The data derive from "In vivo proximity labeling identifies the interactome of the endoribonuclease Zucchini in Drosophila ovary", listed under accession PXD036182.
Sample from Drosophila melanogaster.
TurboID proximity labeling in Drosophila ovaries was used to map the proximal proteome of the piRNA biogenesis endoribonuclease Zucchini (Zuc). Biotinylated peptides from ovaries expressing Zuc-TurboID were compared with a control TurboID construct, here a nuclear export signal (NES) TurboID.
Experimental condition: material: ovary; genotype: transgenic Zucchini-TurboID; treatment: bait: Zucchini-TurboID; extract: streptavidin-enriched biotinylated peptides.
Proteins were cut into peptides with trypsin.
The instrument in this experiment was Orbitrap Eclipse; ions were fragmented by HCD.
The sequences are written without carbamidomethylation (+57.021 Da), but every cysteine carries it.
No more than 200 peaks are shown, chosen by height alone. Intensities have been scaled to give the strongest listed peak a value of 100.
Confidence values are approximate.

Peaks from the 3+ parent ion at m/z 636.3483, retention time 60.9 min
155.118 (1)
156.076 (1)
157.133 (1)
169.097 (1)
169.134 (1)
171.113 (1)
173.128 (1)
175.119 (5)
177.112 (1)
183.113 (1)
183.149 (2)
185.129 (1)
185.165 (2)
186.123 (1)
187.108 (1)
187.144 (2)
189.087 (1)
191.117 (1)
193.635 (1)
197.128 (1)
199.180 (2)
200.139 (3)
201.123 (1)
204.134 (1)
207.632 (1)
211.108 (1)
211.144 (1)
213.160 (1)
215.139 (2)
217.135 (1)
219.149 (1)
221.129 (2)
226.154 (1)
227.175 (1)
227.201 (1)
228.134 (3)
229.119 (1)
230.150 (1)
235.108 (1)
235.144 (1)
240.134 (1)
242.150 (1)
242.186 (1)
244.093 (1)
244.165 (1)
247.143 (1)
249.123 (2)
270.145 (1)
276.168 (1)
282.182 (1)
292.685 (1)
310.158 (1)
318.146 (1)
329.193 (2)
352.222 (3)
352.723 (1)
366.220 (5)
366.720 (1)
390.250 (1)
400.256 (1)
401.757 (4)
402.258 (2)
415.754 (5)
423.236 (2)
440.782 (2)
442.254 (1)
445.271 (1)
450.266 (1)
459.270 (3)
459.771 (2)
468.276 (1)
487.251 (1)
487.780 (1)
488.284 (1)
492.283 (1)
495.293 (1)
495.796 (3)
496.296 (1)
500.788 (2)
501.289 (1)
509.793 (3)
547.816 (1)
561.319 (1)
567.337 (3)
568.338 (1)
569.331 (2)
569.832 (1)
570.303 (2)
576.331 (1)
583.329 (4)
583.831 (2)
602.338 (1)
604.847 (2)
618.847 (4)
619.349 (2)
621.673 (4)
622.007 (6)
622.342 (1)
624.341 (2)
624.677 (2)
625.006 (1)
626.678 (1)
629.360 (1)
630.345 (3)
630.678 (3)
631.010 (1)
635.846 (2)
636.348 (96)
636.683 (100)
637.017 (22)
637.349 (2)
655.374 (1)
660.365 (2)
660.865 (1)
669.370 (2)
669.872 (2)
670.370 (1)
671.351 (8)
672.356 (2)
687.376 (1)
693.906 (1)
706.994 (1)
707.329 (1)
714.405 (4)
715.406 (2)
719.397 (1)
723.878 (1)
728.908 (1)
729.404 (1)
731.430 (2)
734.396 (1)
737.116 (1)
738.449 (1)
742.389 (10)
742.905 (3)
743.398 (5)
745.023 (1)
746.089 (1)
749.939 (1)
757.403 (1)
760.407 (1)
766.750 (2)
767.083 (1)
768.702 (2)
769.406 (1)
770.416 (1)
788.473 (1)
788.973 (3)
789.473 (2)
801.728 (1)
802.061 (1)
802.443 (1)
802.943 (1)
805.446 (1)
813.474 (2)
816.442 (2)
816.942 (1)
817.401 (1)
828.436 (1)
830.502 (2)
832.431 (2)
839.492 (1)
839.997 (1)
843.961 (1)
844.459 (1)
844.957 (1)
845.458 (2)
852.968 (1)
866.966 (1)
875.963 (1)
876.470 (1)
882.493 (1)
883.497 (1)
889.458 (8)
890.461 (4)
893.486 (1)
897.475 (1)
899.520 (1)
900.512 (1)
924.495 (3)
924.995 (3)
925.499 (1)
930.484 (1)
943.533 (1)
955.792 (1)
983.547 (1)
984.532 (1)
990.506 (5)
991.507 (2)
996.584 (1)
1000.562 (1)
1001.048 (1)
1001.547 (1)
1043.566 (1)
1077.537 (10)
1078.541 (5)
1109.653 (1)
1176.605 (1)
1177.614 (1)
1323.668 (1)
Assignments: 175.119 -> y_1, 276.168 -> y_2, 423.236 -> y_3, 570.303 -> y_4, 671.351 -> y_5, 742.389 -> y_6, 889.458 -> y_7, 990.506 -> y_8, 1077.537 -> y_9, 1176.605 -> y_10, 1323.668 -> y_11, 875.963 -> y_15^2+, 207.632 -> b_3^2+, 292.685 -> b_5^2+, 731.430 -> b_6, 366.220 -> b_6^2+, 830.502 -> b_7, 415.754 -> b_7^2+, 459.270 -> b_8^2+, 509.793 -> b_9^2+, 583.329 -> b_10^2+, 618.847 -> b_11^2+, 669.370 -> b_12^2+, 742.905 -> b_13^2+, 816.442 -> b_14^2+, 866.966 -> b_15^2+, 567.337 -> b_5-NH3, 714.405 -> b_6-NH3, 813.474 -> b_7-NH3, 899.520 -> b_8-H2O, 900.512 -> b_8-NH3, 450.266 -> b_8-H2O^2+, 1000.562 -> b_9-H2O, 1001.547 -> b_9-NH3, 500.788 -> b_9-H2O^2+, 660.365 -> b_12-H2O^2+, 734.396 -> b_13-NH3^2+, 630.345 -> precursor-H2O^3+, 636.348 -> precursor^3+, 169.097 -> internal VS-H2O, 171.113 -> internal VA, 173.128 -> internal TV-CO, 183.113 -> internal TV-H2O, 187.108 -> internal VS, 189.087 -> internal ST, 201.123 -> internal TV, 219.149 -> internal FV-CO, 221.129 -> internal TF-CO, 247.143 -> internal FV, 249.123 -> internal TF, 366.720 -> b_6^2+ 13C, 459.771 -> b_8^2+ 13C, 501.289 -> b_9-H2O^2+ 13C, 568.338 -> b_5-NH3 13C, 583.831 -> b_10^2+ 13C, 619.349 -> b_11^2+ 13C, 630.678 -> precursor-H2O^3+ 13C, 631.010 -> precursor-H2O^3+ 13C2, 636.683 -> precursor^3+ 13C, 637.017 -> precursor^3+ 13C2, 637.349 -> precursor^3+ 13C3, 660.865 -> b_12-H2O^2+ 13C, 669.872 -> b_12^2+ 13C, 670.370 -> b_12^2+ 13C2, 672.356 -> y_5 13C, 715.406 -> b_6-NH3 13C, 743.398 -> y_6 13C, 816.942 -> b_14^2+ 13C, 876.470 -> y_15^2+ 13C, 890.461 -> y_7 13C, 991.507 -> y_8 13C, 1078.541 -> y_9 13C, 1177.614 -> y_10 13C
Top hit: RRTVAFVSTFATFFTR
Est. probability: 99%
Could also be: none found
Theoretical neutral mass: 1906.0214 Da
Precursor mass error: +0.9 ppm
Bond coverage: 13 of 15
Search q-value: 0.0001
From protein: transketolase (Tkt, Q9VHN7)